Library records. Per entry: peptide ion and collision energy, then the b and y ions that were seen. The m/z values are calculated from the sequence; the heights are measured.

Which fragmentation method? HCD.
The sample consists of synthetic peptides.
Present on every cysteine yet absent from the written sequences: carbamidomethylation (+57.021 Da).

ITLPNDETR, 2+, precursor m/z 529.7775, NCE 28
Masse 175.12 Int. 22 y1
Masse 215.14 Int. 184 b2
Masse 276.17 Int. 32 y2
Masse 328.22 Int. 8 b3
Masse 366.17 Int. 357 y6 2+
Masse 405.21 Int. 23 y3
Masse 422.71 Int. 300 y7 2+
Masse 473.24 Int. 2 y8 2+
Masse 520.24 Int. 16 y4
Masse 634.28 Int. 55 y5
Masse 731.33 Int. 999 y6
Masse 844.42 Int. 267 y7
Masse 884.44 Int. 2 b8
Masse 945.46 Int. 132 y8

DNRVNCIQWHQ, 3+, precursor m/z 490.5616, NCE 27
Masse 147.08 Int. 303 y1
Masse 284.14 Int. 548 y2
Masse 299.64 Int. 76 y4 2+
Masse 300.15 Int. 209 b5 2+
Masse 380.16 Int. 612 b6 2+
Masse 386.18 Int. 124 b3
Masse 436.20 Int. 83 y6 2+
Masse 436.71 Int. 66 b7 2+
Masse 470.21 Int. 600 y3
Masse 485.25 Int. 255 b4
Masse 598.27 Int. 999 y4
Masse 599.29 Int. 702 b5
Masse 620.80 Int. 91 y9 2+
Masse 677.83 Int. 41 y10 2+
Masse 711.36 Int. 339 y5
Masse 759.32 Int. 735 b6
Masse 871.39 Int. 105 y6
Masse 872.40 Int. 145 b7

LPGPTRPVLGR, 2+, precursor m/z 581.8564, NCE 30
Masse 175.12 Int. 677 y1
Masse 211.14 Int. 737 b2
Masse 232.14 Int. 71 y2
Masse 448.28 Int. 85 y8 2+
Masse 476.79 Int. 576 y9 2+
Masse 525.31 Int. 999 y10 2+
Masse 541.35 Int. 443 y5
Masse 622.37 Int. 225 b6
Masse 818.49 Int. 88 b8
Masse 988.59 Int. 345 b10

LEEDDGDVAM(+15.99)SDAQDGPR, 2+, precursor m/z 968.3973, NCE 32
Masse 243.13 Int. 476 b2
Masse 272.17 Int. 117 y2
Masse 329.19 Int. 945 y3
Masse 444.22 Int. 134 y4
Masse 643.32 Int. 348 y6
Masse 758.34 Int. 106 y7
Masse 845.37 Int. 404 y8
Masse 992.41 Int. 482 y9
Masse 1063.45 Int. 999 y10
Masse 1162.52 Int. 175 y11
Masse 1334.56 Int. 142 y13